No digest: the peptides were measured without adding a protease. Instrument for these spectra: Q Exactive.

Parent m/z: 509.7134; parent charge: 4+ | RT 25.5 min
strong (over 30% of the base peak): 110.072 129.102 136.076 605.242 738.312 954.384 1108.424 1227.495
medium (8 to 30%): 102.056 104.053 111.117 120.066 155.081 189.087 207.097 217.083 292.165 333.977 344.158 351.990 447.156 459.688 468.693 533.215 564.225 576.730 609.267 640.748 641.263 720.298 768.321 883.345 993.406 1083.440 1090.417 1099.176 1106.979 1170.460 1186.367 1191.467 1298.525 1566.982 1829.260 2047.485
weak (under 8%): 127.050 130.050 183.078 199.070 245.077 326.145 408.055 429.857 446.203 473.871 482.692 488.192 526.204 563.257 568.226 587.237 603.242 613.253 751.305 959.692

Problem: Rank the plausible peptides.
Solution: {"YKMADEAGSEADHEGTHST": "99%"}

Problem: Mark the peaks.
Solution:
- 1227.495: y12
- 136.076: imm(Y)
- 110.072: imm(H)
- 605.242: y12-H2O++
- 954.384: y9
- 738.312: b6
- 102.056: y1-H2O
- 1170.460: y11
- 1298.525: y13
- 609.267: b5
- 189.087: y2-H2O
- 768.321: y7
- 640.748: y13-H2O++
- 292.165: b2
- 533.215: b10-NH3++
- 1083.440: y10
- 207.097: y2
- 720.298: b6-H2O
- 344.158: y3
- 120.066: y1
- 447.156: int. MADE
- 883.345: y8
- 217.083: int. SE
- 104.053: imm(M)
- 576.730: y11-H2O++
- 468.693: b9-NH3++
- 245.077: int. DE
- 326.145: y3-H2O
- 446.203: int. KMAD
- 613.253: y6-H2O
- 199.070: int. SE-H2O

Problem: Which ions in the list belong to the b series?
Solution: b2, b5 and b6.

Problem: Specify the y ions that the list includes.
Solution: y1, y2, y3, y7, y8, y9, y10, y11, y12 and y13.

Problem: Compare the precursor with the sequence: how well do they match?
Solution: Using the theoretical m/z of 509.7129, one obtains an error of +1.0 ppm.